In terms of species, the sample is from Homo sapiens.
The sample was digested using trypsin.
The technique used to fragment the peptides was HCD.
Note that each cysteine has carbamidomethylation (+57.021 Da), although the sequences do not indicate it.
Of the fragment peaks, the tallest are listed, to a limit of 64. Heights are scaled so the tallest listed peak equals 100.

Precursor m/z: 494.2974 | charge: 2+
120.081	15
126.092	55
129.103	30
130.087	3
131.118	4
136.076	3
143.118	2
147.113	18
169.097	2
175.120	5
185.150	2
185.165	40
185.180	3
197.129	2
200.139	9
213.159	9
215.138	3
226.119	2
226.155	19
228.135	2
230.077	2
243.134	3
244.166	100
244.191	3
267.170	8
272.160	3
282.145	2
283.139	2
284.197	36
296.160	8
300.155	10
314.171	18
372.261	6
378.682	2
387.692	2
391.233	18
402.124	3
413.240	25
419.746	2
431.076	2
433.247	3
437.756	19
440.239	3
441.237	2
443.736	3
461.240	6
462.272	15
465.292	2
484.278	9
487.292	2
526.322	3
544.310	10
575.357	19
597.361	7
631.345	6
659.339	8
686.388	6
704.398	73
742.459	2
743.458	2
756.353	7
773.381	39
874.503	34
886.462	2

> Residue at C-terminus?
Lysine (K)

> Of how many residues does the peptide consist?
Residues: 8.

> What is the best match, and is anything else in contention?
LK(ac)EIAFPK
Estimated confidence: probable, 90%
Other candidates: (ac)-LKEIAFPK, unlikely, 5%

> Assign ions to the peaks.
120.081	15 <imm(F)>
126.092	55 <imm(K(ac)-NH3)>
129.103	30 <y1-H2O>
130.087	3 <y1-NH3>
131.118	4 <none>
136.076	3 <none>
143.118	2 <imm(K(ac))>
147.113	18 <y1>
169.097	2 <none>
175.120	5 <none>
185.150	2 <none>
185.165	40 <none>
185.180	3 <none>
197.129	2 <none>
200.139	9 <none>
213.159	9 <none>
215.138	3 <int. EI-CO>
226.119	2 <none>
226.155	19 <y2-H2O>
228.135	2 <none>
230.077	2 <none>
243.134	3 <int. EI>
244.166	100 <y2>
244.191	3 <none>
267.170	8 <b2-NH3>
272.160	3 <int. K(ac)E-CO>
282.145	2 <int. K(ac)E-H2O>
283.139	2 <none>
284.197	36 <b2>
296.160	8 <int. EIA-H2O>
300.155	10 <int. K(ac)E>
314.171	18 <int. EIA>
372.261	6 <none>
378.682	2 <none>
387.692	2 <none>
391.233	18 <y3>
402.124	3 <none>
413.240	25 <b3>
419.746	2 <none>
431.076	2 <none>
433.247	3 <none>
437.756	19 <y7^2+>
440.239	3 <none>
441.237	2 <none>
443.736	3 <none>
461.240	6 <int. EIAF>
462.272	15 <y4>
465.292	2 <none>
484.278	9 <int. K(ac)EIA>
487.292	2 <none>
526.322	3 <b4>
544.310	10 <none>
575.357	19 <y5>
597.361	7 <b5>
631.345	6 <none>
659.339	8 <none>
686.388	6 <y6-H2O>
704.398	73 <y6>
742.459	2 <none>
743.458	2 <none>
756.353	7 <none>
773.381	39 <none>
874.503	34 <y7>
886.462	2 <none>

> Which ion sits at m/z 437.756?
The ion y7^2+ accounts for m/z 437.756: the last 7 residues (KEIAFPK), charge 2+.

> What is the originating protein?
STAM-binding protein (STAMBP, O95630), residues 95 to 102.

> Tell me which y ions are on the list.
y1, y2, y3, y4, y5, y6 and y7.

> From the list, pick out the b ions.
b2, b3, b4 and b5.